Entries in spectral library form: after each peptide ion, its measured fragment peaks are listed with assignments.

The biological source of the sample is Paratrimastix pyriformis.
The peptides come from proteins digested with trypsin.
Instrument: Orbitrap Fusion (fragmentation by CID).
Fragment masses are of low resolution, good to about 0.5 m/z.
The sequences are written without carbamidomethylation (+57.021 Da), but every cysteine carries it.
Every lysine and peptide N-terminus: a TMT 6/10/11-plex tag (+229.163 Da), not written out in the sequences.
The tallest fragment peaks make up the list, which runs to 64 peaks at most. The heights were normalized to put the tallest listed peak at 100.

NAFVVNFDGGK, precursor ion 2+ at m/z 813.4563
230.2 4
316.4 4
344.3 10 b1
376.4 8 y1
387.3 9 a2
415.3 18 b2
433.3 7 y2
490.3 100 y3
491.1 5 y3 13C
534.3 8 a3
562.3 50 b3
569.8 4
605.3 14 y4
616.0 3
633.3 5
634.1 4
654.4 4
655.2 3
660.4 3
661.4 52 b4
681.9 5
713.4 8
723.4 4
732.8 5
734.6 9
752.5 22 y5
760.4 46 b5
765.4 3
786.9 7
791.0 7
792.1 4
795.5 4
796.4 3
801.6 6
804.8 80 p-H2O²⁺
806.2 6
849.3 5 y6-NH3
866.5 45 y6
874.6 19 b6
946.3 4
962.6 10
965.5 44 y7
966.3 8
993.7 5
1000.3 4
1021.6 9 b7
1064.6 29 y8
1065.7 5 y8 13C
1119.7 4
1128.7 4
1136.7 81 b8
1137.5 14 b8 13C
1193.7 5
1211.8 26 y9
1212.8 6 y9 13C
1250.8 5
1268.8 5
1282.8 13 y10
1396.9 8
1467.9 25
1468.9 20
1469.8 3
1470.9 7
1472.0 14
Confidence in the match: 99%

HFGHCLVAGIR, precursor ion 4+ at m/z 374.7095
175.1 8 y1
184.2 3
203.2 7
208.7 10 y4²⁺
230.2 6
231.1 3
248.4 5
258.1 7
273.3 3
280.8 5
288.2 4 y2
290.3 11 b5³⁺
297.7 8
312.1 4
318.6 100
328.0 57 b6³⁺
330.1 5
336.8 4
338.5 4
339.3 9 a1
340.1 4
340.8 6
341.5 5
342.7 4
343.9 4
345.3 40 y3
346.3 5
349.9 4
351.7 64
352.8 8
354.7 14 b4²⁺
356.1 4
357.0 17
357.8 4
358.9 8
360.2 5
361.0 58 b7³⁺
362.1 4
366.4 32
367.6 8
368.8 16
384.4 4
389.3 4
416.3 81 y4
417.4 20 y4 13C
434.9 22 b5²⁺
446.0 11
447.0 6
447.8 9
454.9 5
455.9 3
474.0 7
477.6 6
483.6 5
491.4 92 b6²⁺
492.3 7
511.5 4
515.4 25 y5
516.4 7 y5 13C
540.8 33 b7²⁺
541.4 8
547.5 7
565.6 7
580.3 3
Confidence in the match: 99%

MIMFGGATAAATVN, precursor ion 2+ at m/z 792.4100
311.3 1
333.3 1
376.3 2
474.1 4
475.1 3
546.5 3 y6
547.2 4
555.2 1
565.8 1
591.0 2
603.6 1
605.2 1
623.0 3
626.3 4
660.2 1
666.6 1
667.8 14
676.7 6
687.4 1
694.2 1
716.4 1
717.4 100
718.5 6
726.3 15
727.3 3
728.4 2
731.1 1
735.4 1
746.9 2
751.0 1
752.2 2
752.8 1
753.7 1
754.7 1
757.1 2
758.2 1
760.5 1
767.3 2
770.7 2
774.5 5
775.7 3
777.1 1
780.5 2
783.4 7
804.6 1
812.4 1
858.4 1
873.4 1
877.5 1
878.6 1
905.9 1
914.3 1
937.5 1
944.4 1
979.5 2
1038.5 1
1092.7 3
1093.7 4 y12-NH3
1094.6 1 y12-NH3 13C
1109.6 2 b9
1110.6 2
1180.9 3 b10
1251.8 3 b11
1352.9 1
Confidence in the match: 99%

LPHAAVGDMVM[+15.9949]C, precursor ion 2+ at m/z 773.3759
262.2 5
326.2 31 y2
343.3 11 b1
359.2 4
360.3 3
378.3 4
409.8 3
425.2 8 y3
487.3 5
495.8 25 b8²⁺
543.3 4
547.3 6
550.3 6
556.2 7 y4
561.3 34 b9²⁺
577.4 14 b3
596.8 8
600.4 4
601.8 6
610.8 44 b10²⁺
611.6 3
644.3 5
645.4 3
648.4 15 b4
652.4 13
664.1 3
671.4 8 y5
675.3 3
684.4 100 b11²⁺
685.3 5
693.0 4
719.4 24 b5
728.2 18 y6
732.3 4
741.4 75
742.9 7
746.4 7
751.2 3
752.2 19
755.5 4
764.4 28 p-H2O²⁺
818.5 44 b6
827.3 10 y7
875.6 10 b7
898.4 8 y8
901.5 4
902.5 6
945.5 3
946.6 4
969.4 7 y9
990.7 23 b8
1015.9 4
1121.7 19 b9
1143.7 3
1144.8 5
1187.8 4
1203.6 12 y11
1220.8 61 b10
1222.0 6 b10 13C
1272.8 3
1367.9 3 b11
1387.9 6
1390.8 4
1391.9 3
Confidence in the match: 99%